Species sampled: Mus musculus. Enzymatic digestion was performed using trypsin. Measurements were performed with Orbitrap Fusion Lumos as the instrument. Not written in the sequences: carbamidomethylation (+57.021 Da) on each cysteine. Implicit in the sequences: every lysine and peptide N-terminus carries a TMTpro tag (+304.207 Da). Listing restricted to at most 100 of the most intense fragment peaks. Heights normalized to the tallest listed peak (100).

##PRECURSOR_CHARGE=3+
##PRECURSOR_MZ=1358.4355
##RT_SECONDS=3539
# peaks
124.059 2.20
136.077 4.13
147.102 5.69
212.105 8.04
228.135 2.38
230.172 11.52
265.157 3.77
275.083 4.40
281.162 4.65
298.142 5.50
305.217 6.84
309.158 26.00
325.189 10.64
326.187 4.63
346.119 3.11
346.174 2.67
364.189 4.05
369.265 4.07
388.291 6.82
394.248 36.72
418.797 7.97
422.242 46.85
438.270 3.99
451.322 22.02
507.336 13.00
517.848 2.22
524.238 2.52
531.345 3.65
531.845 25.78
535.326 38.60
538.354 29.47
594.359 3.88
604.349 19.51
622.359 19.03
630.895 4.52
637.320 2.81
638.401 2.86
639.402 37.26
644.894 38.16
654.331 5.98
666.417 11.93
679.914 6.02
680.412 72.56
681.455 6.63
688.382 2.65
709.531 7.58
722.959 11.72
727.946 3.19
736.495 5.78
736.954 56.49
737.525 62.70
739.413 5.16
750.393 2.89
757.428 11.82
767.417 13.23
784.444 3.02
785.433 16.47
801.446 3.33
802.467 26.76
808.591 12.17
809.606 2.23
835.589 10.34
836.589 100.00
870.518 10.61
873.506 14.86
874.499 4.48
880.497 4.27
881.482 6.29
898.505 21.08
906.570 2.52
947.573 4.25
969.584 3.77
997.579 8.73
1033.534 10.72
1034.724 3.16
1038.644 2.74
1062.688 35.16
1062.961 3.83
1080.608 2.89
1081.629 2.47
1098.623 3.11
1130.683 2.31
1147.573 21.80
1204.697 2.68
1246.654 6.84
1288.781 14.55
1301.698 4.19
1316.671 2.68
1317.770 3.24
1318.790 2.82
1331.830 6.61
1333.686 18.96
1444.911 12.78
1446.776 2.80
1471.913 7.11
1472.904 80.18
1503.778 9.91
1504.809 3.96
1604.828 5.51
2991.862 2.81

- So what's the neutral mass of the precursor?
  4072.285 Da, the result of (m/z minus 1.00728) times 3.

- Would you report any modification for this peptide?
  The answer is no.

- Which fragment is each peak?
  136.077  imm. Y
212.105  int. PN
228.135  int. NI
275.083  int. NC
298.142  int. PEA
305.217  cleaved tag
309.158  int. PPN
325.189  int. PNI
346.119  int. NCA
364.189  int. LSY
369.265  b1^2
418.797  b2^2
422.242  int. IPPN
438.270  int. PNIL
451.322  y1
524.238  int. PEPEA
531.845  b4^2
535.326  int. PPNIL
538.354  y2
622.359  int. PPNILS
637.320  int. PEPEAI
639.402  y3
644.894  b6^2
680.412  b7^2
709.531  a1
727.946  b8-18^2
736.954  b8^2
737.525  b1
785.433  y4-17
802.467  y4
808.591  a2
836.589  b2
873.506  y5
947.573  b12^2
1033.534  y6
1062.688  b4
1147.573  y7
1246.654  y8
1288.781  b6
1333.686  y9
1444.911  a8
1446.776  y10
1472.904  b8
1503.778  y11
1604.828  y12

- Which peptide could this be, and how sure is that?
  KVPEPEAIPPNILSYLVTGISVNCAYTSK 99%

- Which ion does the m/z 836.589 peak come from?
  The ion b2 gives the peak at m/z 836.589; it corresponds to the first 2 residues (KV), charge 1+.